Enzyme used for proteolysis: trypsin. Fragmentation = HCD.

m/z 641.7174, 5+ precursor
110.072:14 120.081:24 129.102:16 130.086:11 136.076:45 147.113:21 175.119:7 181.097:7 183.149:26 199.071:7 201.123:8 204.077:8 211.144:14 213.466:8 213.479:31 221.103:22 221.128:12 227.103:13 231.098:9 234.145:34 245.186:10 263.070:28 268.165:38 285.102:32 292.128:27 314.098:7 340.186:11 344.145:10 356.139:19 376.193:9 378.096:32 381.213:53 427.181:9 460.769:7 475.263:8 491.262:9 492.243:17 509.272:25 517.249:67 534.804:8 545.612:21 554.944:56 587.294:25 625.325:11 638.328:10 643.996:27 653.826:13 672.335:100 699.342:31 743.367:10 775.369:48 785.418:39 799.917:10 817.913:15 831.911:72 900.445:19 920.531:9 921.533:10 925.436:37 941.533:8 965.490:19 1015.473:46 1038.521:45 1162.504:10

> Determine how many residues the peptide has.
28 residues long.

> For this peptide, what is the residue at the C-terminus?
K = lysine.

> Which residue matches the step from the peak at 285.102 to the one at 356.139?
Subtraction gives 71.037, which matches the residue mass of alanine (A) (71.037).

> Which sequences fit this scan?
- M(+15.99)HAAYIRPGGVHQDLPLGLM(+15.99)DDIYQFSK	0.99

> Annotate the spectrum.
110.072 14 immonium H
120.081 24 immonium F
129.102 16 y1-H2O
130.086 11 y1-NH3
136.076 45 immonium Y
147.113 21 y1
175.119 7 n/a
181.097 7 n/a
183.149 26 internal LP-CO
199.071 7 n/a
201.123 8 n/a
204.077 8 n/a
211.144 14 internal LP
213.466 8 n/a
213.479 31 n/a
221.103 22 b2-CH4SO
221.128 12 n/a
227.103 13 n/a
231.098 9 n/a
234.145 34 y2
245.186 10 n/a
263.070 28 internal M(+15.99)D
268.165 38 internal PLG
285.102 32 b2
292.128 27 internal YQ
314.098 7 n/a
340.186 11 n/a
344.145 10 internal DDI
356.139 19 b3
376.193 9 n/a
378.096 32 internal M(+15.99)DD
381.213 53 y3
427.181 9 n/a
460.769 7 n/a
475.263 8 n/a
491.262 9 y4-H2O
492.243 17 y4-NH3
509.272 25 y4
517.249 67 b14+++
534.804 8 n/a
545.612 21 n/a
554.944 56 b15+++
587.294 25 b16+++
625.325 11 n/a
638.328 10 n/a
643.996 27 b18+++
653.826 13 b12++
672.335 100 y5
699.342 31 n/a
743.367 10 n/a
775.369 48 b14++
785.418 39 y6
799.917 10 n/a
817.913 15 n/a
831.911 72 b15++
900.445 19 y7
920.531 9 n/a
921.533 10 n/a
925.436 37 n/a
941.533 8 n/a
965.490 19 b18++
1015.473 46 y8
1038.521 45 n/a
1162.504 10 y9

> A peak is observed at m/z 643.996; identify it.
The m/z 643.996 peak is b18+++, meaning the first 18 residues (MHAAYIRPGGVHQDLPLG), charge 3+.